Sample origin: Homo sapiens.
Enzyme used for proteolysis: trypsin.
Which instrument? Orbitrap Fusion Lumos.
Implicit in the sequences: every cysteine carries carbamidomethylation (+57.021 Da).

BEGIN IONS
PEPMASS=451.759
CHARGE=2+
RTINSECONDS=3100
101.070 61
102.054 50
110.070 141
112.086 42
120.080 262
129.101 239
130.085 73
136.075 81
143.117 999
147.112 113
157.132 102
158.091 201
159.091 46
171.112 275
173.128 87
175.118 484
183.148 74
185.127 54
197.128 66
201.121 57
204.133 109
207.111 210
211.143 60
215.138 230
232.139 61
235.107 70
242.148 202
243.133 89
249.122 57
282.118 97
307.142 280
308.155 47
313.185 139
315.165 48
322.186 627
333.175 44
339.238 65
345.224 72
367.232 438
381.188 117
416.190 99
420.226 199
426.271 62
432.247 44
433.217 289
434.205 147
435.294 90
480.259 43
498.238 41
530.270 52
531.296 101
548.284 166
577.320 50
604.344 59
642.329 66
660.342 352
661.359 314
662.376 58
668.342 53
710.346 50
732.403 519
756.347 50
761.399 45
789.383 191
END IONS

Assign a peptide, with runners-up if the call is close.
GIALQLCK (prob. 0.99)

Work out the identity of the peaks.
101.070 -> Q immonium; 129.101 -> y1-H2O; 130.085 -> y1-NH3; 143.117 -> a2; 147.112 -> y1; 171.112 -> b2; 242.148 -> b3; 307.142 -> y2; 313.185 -> internal-ALQ; 420.226 -> y3; 426.271 -> internal-IALQ; 530.270 -> y4-H2O; 548.284 -> y4; 732.403 -> y6

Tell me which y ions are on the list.
y1, y2, y3, y4 and y6.

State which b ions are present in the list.
b2 and b3.